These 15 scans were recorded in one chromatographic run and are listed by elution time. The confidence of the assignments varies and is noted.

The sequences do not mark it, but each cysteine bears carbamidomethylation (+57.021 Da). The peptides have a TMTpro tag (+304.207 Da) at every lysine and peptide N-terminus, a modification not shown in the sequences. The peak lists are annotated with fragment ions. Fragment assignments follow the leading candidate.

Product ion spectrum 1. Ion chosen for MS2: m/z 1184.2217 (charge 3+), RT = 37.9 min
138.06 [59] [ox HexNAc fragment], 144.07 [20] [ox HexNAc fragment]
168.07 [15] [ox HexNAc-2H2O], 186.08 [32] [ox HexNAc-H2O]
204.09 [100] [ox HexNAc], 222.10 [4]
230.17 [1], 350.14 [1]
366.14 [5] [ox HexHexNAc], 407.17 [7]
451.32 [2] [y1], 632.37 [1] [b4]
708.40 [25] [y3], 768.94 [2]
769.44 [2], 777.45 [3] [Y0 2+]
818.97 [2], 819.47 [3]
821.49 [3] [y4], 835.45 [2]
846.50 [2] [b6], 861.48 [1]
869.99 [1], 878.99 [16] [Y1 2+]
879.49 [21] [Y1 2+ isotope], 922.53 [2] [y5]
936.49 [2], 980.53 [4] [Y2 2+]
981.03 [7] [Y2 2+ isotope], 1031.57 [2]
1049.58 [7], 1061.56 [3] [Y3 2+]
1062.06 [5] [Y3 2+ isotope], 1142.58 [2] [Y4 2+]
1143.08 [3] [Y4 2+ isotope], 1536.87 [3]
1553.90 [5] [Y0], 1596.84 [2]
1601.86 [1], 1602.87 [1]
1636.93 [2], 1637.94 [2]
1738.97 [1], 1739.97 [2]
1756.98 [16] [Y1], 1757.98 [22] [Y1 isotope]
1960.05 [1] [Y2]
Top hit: GGNVTLPCK, glycosylated (about 1997 Da of glycan, composition uncertain) (confidence 90%)

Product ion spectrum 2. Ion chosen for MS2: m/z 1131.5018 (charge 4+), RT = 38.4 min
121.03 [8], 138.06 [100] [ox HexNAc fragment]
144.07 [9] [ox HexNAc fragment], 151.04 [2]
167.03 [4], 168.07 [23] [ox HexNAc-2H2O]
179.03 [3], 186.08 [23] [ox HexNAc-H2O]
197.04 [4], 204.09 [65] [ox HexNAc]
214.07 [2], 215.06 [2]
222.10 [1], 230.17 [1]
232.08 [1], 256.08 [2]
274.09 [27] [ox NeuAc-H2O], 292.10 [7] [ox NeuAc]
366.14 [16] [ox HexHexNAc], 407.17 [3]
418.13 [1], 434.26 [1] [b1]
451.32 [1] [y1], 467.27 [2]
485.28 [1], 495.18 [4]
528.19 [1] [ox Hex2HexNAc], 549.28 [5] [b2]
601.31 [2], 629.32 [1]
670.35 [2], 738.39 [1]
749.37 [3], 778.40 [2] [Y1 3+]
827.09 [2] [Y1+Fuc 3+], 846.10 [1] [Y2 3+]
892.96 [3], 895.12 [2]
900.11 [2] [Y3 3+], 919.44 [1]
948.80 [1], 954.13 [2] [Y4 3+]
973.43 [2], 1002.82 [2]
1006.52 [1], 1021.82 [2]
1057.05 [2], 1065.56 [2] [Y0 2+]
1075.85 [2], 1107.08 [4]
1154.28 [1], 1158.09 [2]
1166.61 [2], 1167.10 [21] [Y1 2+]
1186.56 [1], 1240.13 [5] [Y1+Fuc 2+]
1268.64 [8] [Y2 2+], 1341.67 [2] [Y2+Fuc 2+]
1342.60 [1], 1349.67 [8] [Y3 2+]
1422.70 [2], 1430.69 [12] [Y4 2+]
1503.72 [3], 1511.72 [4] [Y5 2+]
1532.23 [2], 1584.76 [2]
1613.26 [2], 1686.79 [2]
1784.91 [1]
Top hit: EDALN(+2391.86)ETRESETK via the M+1 peak (confidence 90%)
PTMs: an N-glycan of composition HexNAc5Hex4Fuc1NeuAc2 on N5
Bonds covered: 3 of 12
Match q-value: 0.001
Residues the ladder does not order: A3-T12

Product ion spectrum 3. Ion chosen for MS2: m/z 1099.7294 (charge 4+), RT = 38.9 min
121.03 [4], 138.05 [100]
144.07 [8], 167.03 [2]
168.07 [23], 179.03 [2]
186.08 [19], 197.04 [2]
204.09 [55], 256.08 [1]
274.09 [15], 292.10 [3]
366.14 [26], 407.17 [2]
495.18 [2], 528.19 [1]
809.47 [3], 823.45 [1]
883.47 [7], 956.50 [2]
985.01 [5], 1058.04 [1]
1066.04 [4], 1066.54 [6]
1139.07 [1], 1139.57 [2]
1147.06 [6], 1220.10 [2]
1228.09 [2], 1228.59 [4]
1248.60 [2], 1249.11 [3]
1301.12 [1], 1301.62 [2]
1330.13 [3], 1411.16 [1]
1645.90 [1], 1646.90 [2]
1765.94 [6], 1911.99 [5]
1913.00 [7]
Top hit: unassigned

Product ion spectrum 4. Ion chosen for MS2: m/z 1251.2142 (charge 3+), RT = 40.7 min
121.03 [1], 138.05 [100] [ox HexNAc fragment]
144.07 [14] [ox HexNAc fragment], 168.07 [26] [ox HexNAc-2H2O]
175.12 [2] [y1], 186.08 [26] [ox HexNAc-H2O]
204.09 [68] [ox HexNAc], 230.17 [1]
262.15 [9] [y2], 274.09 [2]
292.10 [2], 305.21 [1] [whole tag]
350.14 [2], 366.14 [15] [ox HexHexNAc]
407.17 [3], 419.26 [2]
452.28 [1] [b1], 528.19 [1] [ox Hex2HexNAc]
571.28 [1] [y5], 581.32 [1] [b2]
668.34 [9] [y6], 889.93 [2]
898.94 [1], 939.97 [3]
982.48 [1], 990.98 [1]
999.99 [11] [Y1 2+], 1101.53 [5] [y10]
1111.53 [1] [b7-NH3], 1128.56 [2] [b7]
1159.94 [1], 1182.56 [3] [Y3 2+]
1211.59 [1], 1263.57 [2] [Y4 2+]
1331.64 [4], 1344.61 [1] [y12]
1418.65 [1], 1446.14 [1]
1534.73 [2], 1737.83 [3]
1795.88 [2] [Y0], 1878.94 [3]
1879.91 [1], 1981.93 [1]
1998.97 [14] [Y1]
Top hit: FENQTGFPPPDSR, glycosylated (about 1956 Da of glycan, composition uncertain) (confidence 90%)

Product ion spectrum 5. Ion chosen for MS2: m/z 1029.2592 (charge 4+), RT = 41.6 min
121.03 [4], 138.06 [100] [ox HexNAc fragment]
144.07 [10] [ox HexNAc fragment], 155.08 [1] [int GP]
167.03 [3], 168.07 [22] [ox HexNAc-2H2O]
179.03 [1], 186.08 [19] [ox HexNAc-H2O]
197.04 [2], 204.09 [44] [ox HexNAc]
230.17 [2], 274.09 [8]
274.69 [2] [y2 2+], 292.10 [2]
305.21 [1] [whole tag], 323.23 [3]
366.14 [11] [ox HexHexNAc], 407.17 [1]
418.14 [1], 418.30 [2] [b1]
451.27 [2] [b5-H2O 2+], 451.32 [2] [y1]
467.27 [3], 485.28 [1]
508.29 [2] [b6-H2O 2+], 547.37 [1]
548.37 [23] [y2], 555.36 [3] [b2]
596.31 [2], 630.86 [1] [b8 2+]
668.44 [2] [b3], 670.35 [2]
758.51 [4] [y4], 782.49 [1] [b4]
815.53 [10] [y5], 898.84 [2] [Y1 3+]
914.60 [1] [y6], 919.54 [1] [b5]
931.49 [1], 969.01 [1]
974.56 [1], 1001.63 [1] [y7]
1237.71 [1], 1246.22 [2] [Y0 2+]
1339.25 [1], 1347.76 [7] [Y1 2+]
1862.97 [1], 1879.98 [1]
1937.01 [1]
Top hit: LHINHNNLTESVGPLPK plus an N-glycan near 1623 Da; its composition is open (confidence 90%)

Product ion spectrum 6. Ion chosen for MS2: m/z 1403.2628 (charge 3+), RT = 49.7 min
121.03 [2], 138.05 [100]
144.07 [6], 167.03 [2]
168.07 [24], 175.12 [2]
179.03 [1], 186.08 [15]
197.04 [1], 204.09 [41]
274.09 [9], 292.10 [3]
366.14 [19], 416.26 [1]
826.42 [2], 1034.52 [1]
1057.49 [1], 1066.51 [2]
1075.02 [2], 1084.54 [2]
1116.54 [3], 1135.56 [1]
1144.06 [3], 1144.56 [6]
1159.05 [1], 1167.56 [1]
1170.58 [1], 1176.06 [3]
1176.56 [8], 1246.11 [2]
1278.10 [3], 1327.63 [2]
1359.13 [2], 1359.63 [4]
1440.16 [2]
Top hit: no peptide assigned

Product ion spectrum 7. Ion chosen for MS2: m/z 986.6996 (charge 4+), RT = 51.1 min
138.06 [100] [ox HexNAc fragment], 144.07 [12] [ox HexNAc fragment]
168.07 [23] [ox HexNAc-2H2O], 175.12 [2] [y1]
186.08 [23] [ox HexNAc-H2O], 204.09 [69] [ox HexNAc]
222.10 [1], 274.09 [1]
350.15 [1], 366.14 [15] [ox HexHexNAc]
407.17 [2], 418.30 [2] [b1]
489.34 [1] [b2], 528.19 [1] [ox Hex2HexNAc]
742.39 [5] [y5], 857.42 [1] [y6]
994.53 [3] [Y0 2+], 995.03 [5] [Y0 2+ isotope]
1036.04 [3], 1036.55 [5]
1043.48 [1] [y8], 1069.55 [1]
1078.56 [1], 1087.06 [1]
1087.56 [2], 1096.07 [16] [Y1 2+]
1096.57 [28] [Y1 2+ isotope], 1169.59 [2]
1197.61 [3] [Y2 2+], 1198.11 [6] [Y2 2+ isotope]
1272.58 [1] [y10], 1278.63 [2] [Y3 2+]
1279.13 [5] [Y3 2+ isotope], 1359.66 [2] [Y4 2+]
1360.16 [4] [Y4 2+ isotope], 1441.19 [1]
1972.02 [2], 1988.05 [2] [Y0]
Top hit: LANLTQGEDQYYLR, glycosylated (about 1956 Da of glycan, composition uncertain) (confidence 90%)

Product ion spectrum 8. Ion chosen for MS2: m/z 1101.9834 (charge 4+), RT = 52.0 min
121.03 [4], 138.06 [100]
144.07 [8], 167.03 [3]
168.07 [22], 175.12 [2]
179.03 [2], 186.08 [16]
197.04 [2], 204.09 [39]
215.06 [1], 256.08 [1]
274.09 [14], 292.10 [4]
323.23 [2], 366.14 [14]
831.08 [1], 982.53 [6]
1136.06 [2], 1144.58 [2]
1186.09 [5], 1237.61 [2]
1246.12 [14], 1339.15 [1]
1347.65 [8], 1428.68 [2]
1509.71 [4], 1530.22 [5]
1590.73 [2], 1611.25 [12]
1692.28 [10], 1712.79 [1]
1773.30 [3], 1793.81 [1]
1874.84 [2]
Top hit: no confident match

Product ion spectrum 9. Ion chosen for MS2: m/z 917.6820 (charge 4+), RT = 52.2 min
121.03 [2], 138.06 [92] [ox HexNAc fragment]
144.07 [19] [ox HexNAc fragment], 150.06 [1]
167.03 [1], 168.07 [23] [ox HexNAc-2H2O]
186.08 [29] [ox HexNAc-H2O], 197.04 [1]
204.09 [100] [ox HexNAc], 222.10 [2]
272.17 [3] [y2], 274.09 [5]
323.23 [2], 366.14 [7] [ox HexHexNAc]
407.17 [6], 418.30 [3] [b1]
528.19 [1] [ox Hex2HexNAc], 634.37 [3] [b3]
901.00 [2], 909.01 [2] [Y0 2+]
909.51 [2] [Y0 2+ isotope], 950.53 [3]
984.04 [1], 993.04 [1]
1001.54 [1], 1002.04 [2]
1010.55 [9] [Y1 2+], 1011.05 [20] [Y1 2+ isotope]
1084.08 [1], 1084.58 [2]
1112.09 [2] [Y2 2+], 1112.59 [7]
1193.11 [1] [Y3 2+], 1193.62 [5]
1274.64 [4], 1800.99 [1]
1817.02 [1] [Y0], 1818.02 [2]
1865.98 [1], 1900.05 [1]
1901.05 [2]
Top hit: ITDIENGSLANIPR carrying about 1851 Da of N-glycan of unsettled composition (confidence 90%)

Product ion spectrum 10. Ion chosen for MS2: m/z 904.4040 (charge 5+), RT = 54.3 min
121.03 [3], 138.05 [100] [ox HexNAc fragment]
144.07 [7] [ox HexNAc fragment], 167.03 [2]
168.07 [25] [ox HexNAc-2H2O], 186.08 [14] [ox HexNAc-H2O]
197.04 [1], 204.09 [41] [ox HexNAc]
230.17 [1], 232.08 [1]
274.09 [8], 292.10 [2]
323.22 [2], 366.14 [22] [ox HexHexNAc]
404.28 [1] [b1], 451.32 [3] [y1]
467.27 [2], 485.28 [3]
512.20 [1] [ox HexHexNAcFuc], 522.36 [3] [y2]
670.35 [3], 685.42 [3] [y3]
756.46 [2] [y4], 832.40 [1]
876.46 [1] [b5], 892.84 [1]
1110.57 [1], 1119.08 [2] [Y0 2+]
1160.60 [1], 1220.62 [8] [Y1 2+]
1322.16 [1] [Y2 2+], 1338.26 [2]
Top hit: VDLEDFENNTAYAK with an N-glycan of about 2280 Da, composition not settled, taking the precursor as the M+1 isotope peak (confidence 90%)

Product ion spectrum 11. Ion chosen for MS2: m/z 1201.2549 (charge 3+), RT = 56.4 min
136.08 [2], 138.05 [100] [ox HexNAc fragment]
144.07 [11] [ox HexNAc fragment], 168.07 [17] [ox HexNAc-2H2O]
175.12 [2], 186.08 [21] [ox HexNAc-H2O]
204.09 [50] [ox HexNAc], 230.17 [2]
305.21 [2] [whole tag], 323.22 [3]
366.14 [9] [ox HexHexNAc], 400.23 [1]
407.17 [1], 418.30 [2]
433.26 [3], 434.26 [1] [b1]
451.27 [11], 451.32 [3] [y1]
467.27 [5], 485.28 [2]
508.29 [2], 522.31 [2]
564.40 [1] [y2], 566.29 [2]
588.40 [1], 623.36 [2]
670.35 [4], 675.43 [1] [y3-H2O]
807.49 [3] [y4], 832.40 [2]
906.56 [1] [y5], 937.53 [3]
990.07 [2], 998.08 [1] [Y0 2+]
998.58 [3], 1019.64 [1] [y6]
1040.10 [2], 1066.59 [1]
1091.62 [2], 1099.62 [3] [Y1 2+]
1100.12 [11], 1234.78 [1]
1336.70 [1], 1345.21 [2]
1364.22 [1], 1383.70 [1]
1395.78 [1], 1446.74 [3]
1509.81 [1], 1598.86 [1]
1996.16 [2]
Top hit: EVNDTLLVNELK, glycosylated (about 1607 Da of glycan, composition uncertain) (confidence 90%)

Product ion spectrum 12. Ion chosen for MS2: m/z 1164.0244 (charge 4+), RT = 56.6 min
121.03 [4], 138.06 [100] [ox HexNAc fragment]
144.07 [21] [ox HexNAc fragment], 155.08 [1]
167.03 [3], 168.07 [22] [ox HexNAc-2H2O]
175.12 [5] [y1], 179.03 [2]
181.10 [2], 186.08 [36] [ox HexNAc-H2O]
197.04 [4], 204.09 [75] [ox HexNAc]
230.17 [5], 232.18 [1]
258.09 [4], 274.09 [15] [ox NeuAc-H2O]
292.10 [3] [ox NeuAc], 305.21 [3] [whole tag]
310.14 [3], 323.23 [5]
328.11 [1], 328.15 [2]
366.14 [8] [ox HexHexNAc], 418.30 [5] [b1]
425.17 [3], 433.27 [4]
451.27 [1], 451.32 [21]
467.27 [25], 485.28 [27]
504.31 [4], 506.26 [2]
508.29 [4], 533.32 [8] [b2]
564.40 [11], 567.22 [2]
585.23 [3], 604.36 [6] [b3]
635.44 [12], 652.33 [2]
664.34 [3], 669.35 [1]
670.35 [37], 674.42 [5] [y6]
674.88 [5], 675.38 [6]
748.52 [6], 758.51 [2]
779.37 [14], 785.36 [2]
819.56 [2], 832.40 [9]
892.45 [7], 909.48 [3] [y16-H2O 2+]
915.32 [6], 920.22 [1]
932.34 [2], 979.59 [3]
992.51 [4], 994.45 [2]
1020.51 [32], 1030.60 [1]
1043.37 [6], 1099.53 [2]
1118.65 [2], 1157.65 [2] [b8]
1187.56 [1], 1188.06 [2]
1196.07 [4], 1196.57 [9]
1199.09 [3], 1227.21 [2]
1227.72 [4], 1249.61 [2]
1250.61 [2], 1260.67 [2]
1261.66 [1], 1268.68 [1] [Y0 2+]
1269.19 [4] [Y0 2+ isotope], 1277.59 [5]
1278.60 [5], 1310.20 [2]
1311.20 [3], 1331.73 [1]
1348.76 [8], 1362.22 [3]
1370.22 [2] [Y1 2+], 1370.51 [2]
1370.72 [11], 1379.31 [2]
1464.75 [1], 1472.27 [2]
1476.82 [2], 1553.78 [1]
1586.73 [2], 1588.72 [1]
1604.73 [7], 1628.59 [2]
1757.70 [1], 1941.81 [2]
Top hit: LDAPTNLQFVNETDSTVLVR plus an N-glycan near 2117 Da; its composition is open (confidence 90%)

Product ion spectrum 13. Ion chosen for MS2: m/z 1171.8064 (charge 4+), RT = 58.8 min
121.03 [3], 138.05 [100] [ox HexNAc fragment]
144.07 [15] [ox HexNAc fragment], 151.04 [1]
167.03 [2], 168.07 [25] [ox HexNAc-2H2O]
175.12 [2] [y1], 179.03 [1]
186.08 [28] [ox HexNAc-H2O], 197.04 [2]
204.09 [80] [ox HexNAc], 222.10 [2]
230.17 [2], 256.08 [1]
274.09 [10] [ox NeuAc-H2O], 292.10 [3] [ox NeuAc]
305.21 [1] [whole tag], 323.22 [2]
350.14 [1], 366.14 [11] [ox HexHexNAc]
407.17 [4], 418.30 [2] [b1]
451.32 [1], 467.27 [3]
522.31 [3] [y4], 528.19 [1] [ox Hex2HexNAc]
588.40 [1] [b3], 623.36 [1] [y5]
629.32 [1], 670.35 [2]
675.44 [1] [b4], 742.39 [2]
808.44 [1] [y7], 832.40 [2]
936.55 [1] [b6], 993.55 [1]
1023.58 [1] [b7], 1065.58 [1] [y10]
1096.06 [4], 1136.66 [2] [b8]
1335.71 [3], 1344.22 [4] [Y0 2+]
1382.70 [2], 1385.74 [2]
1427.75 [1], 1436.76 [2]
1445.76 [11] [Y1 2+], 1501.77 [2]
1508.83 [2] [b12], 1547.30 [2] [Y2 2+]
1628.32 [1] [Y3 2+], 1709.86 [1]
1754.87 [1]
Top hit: LGLSFNSISAVDN(+1995.73)GSLANTPHLR via the M+1 peak (confidence 90%)
PTMs: an N-glycan of composition HexNAc6Hex3NeuAc1 on N13
Bonds covered: 12 of 22
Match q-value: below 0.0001
Residues the ladder does not order: G2-L3, F5-N6, S9-D12, G14-L16, A17-N18, P20-L22

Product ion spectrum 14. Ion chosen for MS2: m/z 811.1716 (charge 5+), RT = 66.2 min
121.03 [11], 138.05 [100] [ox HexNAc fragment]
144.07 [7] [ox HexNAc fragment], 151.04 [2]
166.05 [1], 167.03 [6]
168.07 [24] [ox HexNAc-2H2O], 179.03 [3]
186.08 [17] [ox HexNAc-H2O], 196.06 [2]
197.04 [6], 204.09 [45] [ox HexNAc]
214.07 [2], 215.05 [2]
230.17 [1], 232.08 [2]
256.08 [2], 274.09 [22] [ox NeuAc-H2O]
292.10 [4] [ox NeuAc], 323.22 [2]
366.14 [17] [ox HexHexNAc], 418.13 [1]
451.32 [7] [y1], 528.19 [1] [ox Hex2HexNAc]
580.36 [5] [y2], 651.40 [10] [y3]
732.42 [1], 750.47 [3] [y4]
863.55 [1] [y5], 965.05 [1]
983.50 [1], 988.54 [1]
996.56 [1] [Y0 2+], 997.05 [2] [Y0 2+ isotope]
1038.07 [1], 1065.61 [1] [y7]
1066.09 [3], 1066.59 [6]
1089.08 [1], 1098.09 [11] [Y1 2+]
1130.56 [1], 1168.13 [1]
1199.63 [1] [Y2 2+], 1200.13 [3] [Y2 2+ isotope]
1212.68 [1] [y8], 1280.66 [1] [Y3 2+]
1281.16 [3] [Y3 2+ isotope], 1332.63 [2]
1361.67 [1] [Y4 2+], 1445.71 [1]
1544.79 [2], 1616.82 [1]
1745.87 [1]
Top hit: NM(+15.99)TLFSDLVAEK carrying about 2060 Da of N-glycan of unsettled composition (confidence 90%)

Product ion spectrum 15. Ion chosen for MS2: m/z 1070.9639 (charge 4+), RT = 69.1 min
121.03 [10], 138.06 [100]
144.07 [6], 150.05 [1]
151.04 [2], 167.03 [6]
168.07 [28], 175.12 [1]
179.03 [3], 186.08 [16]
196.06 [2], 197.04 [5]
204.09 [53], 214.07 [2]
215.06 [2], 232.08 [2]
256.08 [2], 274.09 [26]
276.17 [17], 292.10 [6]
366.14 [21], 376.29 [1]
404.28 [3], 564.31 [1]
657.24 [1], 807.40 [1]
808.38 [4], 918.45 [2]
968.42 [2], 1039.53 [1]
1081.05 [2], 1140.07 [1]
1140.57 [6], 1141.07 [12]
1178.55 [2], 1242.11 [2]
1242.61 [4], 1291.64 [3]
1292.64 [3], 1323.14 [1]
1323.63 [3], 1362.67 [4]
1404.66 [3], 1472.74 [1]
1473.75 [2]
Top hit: no reliable match

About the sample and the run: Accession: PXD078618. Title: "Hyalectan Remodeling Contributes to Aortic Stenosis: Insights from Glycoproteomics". The sample originates from Homo sapiens. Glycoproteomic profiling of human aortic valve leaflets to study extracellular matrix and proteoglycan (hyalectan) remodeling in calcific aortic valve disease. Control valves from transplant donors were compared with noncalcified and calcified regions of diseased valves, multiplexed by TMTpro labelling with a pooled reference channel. The digestion used trypsin. Tandem mass spectra were obtained on Orbitrap Ascend by means of HCD fragmentation.